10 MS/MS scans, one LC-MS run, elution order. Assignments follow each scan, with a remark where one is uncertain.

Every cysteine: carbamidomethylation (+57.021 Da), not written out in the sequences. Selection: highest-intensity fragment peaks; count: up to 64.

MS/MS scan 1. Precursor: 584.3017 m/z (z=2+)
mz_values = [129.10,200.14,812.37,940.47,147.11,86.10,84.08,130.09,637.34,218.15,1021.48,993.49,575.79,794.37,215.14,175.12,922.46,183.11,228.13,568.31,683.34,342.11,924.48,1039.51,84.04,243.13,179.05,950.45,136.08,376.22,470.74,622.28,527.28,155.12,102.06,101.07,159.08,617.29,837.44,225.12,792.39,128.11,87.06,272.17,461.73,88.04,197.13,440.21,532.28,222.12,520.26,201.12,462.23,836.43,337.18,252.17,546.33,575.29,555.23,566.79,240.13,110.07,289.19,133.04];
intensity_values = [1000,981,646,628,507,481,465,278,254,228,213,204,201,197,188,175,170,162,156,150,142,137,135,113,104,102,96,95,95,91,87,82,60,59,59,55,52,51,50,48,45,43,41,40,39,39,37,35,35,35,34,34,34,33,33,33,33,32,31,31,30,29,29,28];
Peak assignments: 147.11 -> y1+ +K | 218.15 -> y2+ +A | 289.19 -> y3+ +A | 376.22 -> y4+ +S | 546.33 -> y6+ +GI | 683.34 -> y7+ +D(+21.98) | 812.37 -> y8+ +E | 940.47 -> y9+ +K | 470.74 -> y9++ | 527.28 -> y10++ +L | 228.13 -> b2+ +NL | 622.28 -> b5+ +KED(+21.98) | 792.39 -> b7+ +GI | 440.21 -> b8++ +S | 950.45 -> b9+ +A | 1021.48 -> b10+ +A | 129.10 -> y1-H2O+ | 130.09 -> y1-NH3+ | 201.12 -> y2-NH3+ | 794.37 -> y8-H2O+ | 922.46 -> y9-H2O+ | 461.73 -> y9-H2O++ | 462.23 -> y9-NH3++ | 87.06 -> a1+ | 200.14 -> a2+ | 993.49 -> a10+ | 575.29 -> prec-H2O++ | 575.79 -> prec-NH3++ | 159.08 -> int SA | 84.04 -> E-H2O immonium | 84.08 -> K-NH3 immonium | 86.10 -> L/I immonium | 102.06 -> E immonium
Best hit: NLKEDGISAAK with a sodium ion in place of a proton (+21.982 Da); the site is not settled
Est. probability: 0.90

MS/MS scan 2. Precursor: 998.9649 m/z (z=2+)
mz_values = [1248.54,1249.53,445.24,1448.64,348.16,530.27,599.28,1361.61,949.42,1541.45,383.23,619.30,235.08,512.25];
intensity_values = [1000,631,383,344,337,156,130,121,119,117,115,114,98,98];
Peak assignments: 445.24 -> y5+ | 619.30 -> y7+ +SS | 949.42 -> y11+ | 1248.54 -> y14+ +PSD | 1361.61 -> y15+ +L | 1448.64 -> y16+ +S | 348.16 -> b3+ +TVM(+15.99) | 530.27 -> b5-H2O+ | 235.08 -> int M(+15.99)S
Best hit: TVM(+15.99)SLSLPSDGTGDSSPGSGK selected as M+1
Est. probability: 0.90

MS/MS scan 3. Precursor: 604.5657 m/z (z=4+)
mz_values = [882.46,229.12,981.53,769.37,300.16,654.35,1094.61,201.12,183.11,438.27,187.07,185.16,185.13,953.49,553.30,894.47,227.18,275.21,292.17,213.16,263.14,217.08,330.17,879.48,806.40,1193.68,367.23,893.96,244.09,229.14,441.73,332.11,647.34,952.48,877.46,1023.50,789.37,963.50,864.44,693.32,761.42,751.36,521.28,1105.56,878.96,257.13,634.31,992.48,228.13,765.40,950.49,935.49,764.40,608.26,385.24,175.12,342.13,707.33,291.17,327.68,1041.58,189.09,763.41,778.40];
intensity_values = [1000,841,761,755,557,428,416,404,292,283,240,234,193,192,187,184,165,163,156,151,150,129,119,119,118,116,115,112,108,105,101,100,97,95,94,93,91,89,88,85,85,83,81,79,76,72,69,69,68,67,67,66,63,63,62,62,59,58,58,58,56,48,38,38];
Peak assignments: no assignments
Best hit: no peptide assigned

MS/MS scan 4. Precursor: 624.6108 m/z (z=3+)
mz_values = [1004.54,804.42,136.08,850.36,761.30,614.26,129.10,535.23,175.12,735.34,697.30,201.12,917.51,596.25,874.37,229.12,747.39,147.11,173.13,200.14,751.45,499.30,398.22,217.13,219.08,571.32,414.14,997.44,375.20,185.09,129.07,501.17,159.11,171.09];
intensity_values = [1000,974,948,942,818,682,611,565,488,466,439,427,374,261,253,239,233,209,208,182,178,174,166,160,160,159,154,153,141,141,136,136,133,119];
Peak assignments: 147.11 -> y1+ +K | 375.20 -> y3+ +NN | 535.23 -> y4+ +C | 735.34 -> y6+ +SI | 850.36 -> y7+ +D | 997.44 -> y8+ +F | 414.14 -> b3+ +M(+15.99)HE | 501.17 -> b4+ +S | 129.10 -> y1-H2O+
Best hit: M(+15.99)HESMKLFDSICNNK selected as M+2
Est. probability: 0.90

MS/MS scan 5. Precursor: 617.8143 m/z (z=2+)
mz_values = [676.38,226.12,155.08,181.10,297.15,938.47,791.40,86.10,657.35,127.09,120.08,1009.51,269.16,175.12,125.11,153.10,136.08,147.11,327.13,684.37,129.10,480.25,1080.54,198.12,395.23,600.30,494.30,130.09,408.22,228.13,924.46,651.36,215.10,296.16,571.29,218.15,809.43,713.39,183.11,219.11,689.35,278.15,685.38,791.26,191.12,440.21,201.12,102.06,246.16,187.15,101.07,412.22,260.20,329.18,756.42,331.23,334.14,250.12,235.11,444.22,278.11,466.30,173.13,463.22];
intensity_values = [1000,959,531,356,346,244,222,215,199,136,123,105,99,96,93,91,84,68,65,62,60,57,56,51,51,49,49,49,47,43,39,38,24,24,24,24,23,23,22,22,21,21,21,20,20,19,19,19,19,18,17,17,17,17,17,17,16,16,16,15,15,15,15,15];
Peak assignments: 175.12 -> y1+ +R | 246.16 -> y2+ +A | 480.25 -> y4+ +SF | 676.38 -> y6+ +PV | 791.40 -> y7+ +D | 938.47 -> y8+ +F | 1009.51 -> y9+ +A | 1080.54 -> y10+ +A | 155.08 -> b2+ +(+26.02)-AG | 226.12 -> b3+ +A | 297.15 -> b4+ +A | 444.22 -> b5+ +F | 127.09 -> a2+ | 198.12 -> a3+ | 269.16 -> a4+ | 191.12 -> int AF-CO | 219.11 -> int AF | 235.11 -> int SF | 334.14 -> int AFD | 120.08 -> F immonium
Best hit: (+26.02)-AGAAFDPVSFAR
Est. probability: 0.90

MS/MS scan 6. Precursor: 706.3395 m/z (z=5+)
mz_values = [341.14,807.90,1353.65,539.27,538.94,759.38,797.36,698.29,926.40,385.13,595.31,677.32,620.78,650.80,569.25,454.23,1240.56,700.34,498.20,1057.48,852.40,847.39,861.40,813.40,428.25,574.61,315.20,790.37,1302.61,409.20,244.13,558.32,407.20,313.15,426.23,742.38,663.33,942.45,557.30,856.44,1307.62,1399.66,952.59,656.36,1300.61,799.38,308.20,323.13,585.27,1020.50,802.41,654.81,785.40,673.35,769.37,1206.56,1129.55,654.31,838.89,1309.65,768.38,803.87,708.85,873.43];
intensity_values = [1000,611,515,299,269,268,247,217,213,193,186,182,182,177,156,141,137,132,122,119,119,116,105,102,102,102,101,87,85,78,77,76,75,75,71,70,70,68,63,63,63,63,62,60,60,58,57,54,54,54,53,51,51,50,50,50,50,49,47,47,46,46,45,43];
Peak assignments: 861.40 -> y15++ | 574.61 -> y15+++ | 385.13 -> b3+ +SHC | 569.25 -> b5+ +IA | 698.29 -> b6+ +E | 797.36 -> b7+ +V | 926.40 -> b8+ +E | 585.27 -> b10++ +KD | 1240.56 -> b11+ +A | 620.78 -> b11++ | 1353.65 -> b12+ +I | 677.32 -> b12++ | 790.37 -> b14++ +PE | 847.39 -> b15++ +N | 803.87 -> y14-H2O++ | 852.40 -> y15-H2O++ | 838.89 -> b15-NH3++ | 323.13 -> int PEN-H2O | 341.14 -> int PEN | 428.25 -> int KDAI | 454.23 -> int IPEN
Best hit: SHCIAEVEKDAIPENLPP(+15.99)LTADFAEDKDVCK
Est. probability: 0.15
Not ruled out: SHCIAEVEKDAIPENLP(+15.99)PLTADFAEDKDVCK, probability 0.15
The site of the modification is ambiguous.

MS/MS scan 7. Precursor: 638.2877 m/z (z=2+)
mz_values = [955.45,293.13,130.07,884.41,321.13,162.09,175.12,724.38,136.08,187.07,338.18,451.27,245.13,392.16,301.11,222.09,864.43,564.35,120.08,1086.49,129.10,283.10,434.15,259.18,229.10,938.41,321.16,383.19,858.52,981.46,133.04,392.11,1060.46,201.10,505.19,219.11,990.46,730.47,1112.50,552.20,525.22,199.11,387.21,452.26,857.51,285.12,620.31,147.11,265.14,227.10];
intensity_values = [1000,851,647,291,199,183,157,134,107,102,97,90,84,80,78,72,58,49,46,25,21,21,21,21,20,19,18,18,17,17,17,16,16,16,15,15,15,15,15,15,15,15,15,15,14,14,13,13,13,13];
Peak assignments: 175.12 -> y1+ +R | 338.18 -> y2+ +Y | 451.27 -> y3+ +L | 564.35 -> y4+ +L | 724.38 -> y5+ +C | 884.41 -> y6+ +C | 955.45 -> y7+ +A | 1086.49 -> y8+ +M | 321.13 -> b2+ +(+26.02)-YM | 392.16 -> b3+ +A | 552.20 -> b4+ +C | 321.16 -> y2-NH3+ | 162.09 -> a1+ | 293.13 -> a2+ | 387.21 -> int CLL | 434.15 -> int CCL | 505.19 -> int ACCL | 133.04 -> C(cam) immonium | 136.08 -> Y immonium
Best hit: (+26.02)-YMACCLLYR
Est. probability: 0.85

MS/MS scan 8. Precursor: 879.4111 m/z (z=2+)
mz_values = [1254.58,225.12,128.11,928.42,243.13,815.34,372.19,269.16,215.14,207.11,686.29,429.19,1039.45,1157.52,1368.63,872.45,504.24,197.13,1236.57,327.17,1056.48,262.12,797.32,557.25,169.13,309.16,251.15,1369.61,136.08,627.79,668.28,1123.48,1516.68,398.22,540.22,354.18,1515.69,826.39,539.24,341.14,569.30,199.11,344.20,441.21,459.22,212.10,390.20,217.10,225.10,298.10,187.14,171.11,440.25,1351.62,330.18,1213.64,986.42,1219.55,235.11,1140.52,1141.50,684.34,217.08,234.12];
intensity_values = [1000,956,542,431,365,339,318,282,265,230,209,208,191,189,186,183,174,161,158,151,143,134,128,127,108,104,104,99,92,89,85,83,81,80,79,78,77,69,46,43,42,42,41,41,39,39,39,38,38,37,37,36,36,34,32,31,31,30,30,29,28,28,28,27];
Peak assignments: 269.16 -> y2+ +HI | 429.19 -> y3+ +C | 557.25 -> y4+ +Q | 686.29 -> y5+ +E | 815.34 -> y6+ +E | 928.42 -> y7+ +L | 1056.48 -> y8+ +Q | 1157.52 -> y9+ +T | 1254.58 -> y10+ +P | 627.79 -> y10++ | 1368.63 -> y11+ +N | 1515.69 -> y12+ +F | 243.13 -> b2+ +(+42.01)-LS | 390.20 -> b3+ +F | 504.24 -> b4+ +N | 251.15 -> y2-H2O+ | 539.24 -> y4-H2O+ | 540.22 -> y4-NH3+ | 668.28 -> y5-H2O+ | 797.32 -> y6-H2O+ | 1039.45 -> y8-NH3+ | 1236.57 -> y10-H2O+ | 225.12 -> b2-H2O+ | 372.19 -> b3-H2O+ | 684.34 -> b6-H2O+ | 128.11 -> a1+ | 215.14 -> a2+ | 171.11 -> int PT-CO | 199.11 -> int PT | 207.11 -> int SF-CO | 212.10 -> int NP | 217.10 -> int SF-H2O | 234.12 -> int FN-CO | 235.11 -> int SF | 262.12 -> int FN | 298.10 -> int CH | 309.16 -> int PTQ-H2O | 327.17 -> int PTQ | 440.25 -> int PTQL | 441.21 -> int NPTQ | 1516.68 -> y12+ iso1
Best hit: (+42.01)-LSFNPTQLEEQCHI
Est. probability: 0.85

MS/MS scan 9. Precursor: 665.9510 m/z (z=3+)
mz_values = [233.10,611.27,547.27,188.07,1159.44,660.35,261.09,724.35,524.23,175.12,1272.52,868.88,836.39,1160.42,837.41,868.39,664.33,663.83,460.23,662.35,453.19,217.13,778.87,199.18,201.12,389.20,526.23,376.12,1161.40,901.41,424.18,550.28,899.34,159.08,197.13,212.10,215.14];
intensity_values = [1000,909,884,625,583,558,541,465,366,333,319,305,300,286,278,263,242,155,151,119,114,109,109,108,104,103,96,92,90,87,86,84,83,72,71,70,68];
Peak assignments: 175.12 -> y1+ +R | 453.19 -> y3+ +MM(+15.99) | 524.23 -> y4+ +A | 611.27 -> y5+ +S | 724.35 -> y6+ +L | 868.39 -> y15++ | 261.09 -> b2+ +ME | 376.12 -> b3+ +D | 1159.44 -> b10+ | 1272.52 -> b11+ +L | 389.20 -> y3-CH4SO+ | 460.23 -> y4-CH4SO+ | 547.27 -> y5-CH4SO+ | 660.35 -> y6-CH4SO+ | 836.39 -> y15-CH4SO++ | 233.10 -> a2+ | 159.08 -> int SA | 201.12 -> int LS
Best hit: MEDTEPFSAELLSAMM(+15.99)R and a sodium ion in place of a proton (+21.982 Da), position not fixed by the fragments
Est. probability: 0.50
Not ruled out: MEDTEPFSAELLSAM(+15.99)MR plus a sodium ion in place of a proton (+21.982 Da), site not determined, probability 0.35
The site of the modification is ambiguous.

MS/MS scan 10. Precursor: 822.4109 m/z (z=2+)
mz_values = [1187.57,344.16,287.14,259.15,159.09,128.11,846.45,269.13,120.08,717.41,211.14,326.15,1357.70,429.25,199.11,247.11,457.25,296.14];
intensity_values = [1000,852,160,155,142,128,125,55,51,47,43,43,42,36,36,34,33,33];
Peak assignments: 717.41 -> y6+ | 846.45 -> y7+ +E | 1187.57 -> y10+ +PED | 287.14 -> b2+ +(+42.01)-IM | 344.16 -> b3+ +G | 457.25 -> b4+ +I | 269.13 -> b2-H2O+ | 326.15 -> b3-H2O+ | 128.11 -> a1+ | 259.15 -> a2+ | 429.25 -> a4+ | 211.14 -> int IP
Best hit: (+42.01)-IMGIPEDEQMGLLR
Est. probability: 0.40

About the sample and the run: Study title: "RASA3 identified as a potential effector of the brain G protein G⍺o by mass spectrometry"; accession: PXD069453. Biological source: Mus musculus. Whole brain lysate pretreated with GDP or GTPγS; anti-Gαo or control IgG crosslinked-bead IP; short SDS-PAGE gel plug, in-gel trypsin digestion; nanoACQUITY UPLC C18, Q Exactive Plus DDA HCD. Sample conditions: material: whole brain lysate immunoprecipitate; treatment: anti-Gαo IP, GTPγS; dose: 100 µM nucleotide; extract: gel plug in-gel tryptic digest. The protein sample was treated with trypsin for digestion. Source instrument: Q Exactive Plus.